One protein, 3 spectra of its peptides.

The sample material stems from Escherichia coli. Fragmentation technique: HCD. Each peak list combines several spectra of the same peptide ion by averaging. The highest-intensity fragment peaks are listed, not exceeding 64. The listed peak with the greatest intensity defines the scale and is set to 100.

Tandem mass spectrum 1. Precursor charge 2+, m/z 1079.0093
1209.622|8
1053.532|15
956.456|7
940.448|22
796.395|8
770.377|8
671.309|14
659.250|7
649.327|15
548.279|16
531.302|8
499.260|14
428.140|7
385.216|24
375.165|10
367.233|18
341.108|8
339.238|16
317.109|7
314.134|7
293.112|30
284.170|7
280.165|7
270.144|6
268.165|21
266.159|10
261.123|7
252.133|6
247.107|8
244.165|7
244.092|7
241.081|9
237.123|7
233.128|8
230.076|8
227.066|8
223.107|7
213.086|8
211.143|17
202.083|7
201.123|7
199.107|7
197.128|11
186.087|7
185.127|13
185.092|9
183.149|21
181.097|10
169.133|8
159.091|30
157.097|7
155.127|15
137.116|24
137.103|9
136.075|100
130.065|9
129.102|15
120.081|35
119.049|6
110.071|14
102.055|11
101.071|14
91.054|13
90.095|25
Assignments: y1 +K[+8.0142] 155.13, y2 +E 284.17, y3 +T 385.22, y4 +Y 548.28, y5 +T 649.33, y6 +F 796.40, y8 +GS 940.45, y9 +I 1053.53, y11 +GV 1209.62, b2 +YE 293.11, y1-H2O 137.12, y2-H2O 266.16, int. PLG 268.17, int. DNS 317.11, int. PLGV 367.23, imm(E) 102.06, imm(F) 120.08, imm(Y) 136.08
Proposed peptides:
#1 YEEDNSPLGVIGSFTYTEK[+8.0142]: 0.99

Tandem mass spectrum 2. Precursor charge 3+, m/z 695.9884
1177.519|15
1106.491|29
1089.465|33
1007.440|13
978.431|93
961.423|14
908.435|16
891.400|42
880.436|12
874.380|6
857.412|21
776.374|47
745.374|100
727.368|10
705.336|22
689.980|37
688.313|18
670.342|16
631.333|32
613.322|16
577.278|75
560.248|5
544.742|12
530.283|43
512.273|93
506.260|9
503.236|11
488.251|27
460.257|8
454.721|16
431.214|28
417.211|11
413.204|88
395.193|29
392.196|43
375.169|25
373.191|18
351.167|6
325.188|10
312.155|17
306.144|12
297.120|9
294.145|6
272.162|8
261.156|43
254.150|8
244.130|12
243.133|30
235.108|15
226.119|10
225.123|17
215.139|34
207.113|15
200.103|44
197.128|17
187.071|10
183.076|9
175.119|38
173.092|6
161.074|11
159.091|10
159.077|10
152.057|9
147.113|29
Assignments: y1 +K 147.11, y2 +N 261.16, y3 +M 392.20, y5 +GQ 577.28, y6 +Q 705.34, y7 +A 776.37, y8 +D 891.40, y9 +S 978.43, y10 +Q 1106.49, y11 +A 1177.52, b3 +AAT 244.13, y3-NH3 375.17, y5-NH3 560.25, y6-NH3 688.31, y8-NH3 874.38, y10-NH3 1089.47, y10-H2O^2 544.74, b3-H2O 226.12, precursor-H2O^3 689.98
Proposed peptides:
#1 AATSTVTGGYAQSDAQGQMNK: 0.99

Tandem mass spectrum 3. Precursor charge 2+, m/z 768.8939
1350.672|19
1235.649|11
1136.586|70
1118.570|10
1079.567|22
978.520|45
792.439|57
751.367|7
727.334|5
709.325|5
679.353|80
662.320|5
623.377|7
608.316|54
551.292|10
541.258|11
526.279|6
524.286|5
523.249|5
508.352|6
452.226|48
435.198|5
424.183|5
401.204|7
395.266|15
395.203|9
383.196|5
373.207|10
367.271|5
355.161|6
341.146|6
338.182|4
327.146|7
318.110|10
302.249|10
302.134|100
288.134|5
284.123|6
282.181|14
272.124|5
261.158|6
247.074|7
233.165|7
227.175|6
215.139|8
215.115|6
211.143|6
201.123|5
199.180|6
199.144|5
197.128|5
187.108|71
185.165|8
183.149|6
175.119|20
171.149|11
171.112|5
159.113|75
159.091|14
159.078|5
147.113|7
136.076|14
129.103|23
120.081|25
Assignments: y1 +R 175.12, y2 +Y[+57.0215] 395.20, y3 +G 452.23, y4 +V 551.29, y5 +G 608.32, y6 +A 679.35, y7 +I 792.44, y8 +W 978.52, y9 +T 1079.57, y10 +G 1136.59, y11 +V 1235.65, y12 +D 1350.67, b2 +SV 187.11, b3 +D 302.13, b4 +V 401.20, y3-NH3 435.20, y6-NH3 662.32, y10-H2O 1118.57, b3-H2O 284.12, b4-H2O 383.20, b6-H2O 541.26, b7-H2O 727.33, a2 159.11, a4 373.21, int. GT 159.08, int. DVG 272.12, int. TW 288.13, imm(Y) 136.08, imm(W) 159.09
Proposed peptides:
#1 SVDVGTWIAGVGY[+57.0215]R: 0.99

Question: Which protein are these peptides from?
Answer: Outer membrane protein X (ompX, P0A917).

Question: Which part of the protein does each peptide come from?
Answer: AATSTVTGGYAQSDAQGQMNK (23-43), YEEDNSPLGVIGSFTYTEK (53-71), SVDVGTWIAGVGYR (157-170).

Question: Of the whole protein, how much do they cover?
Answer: 54 of 171 residues, which is 32%.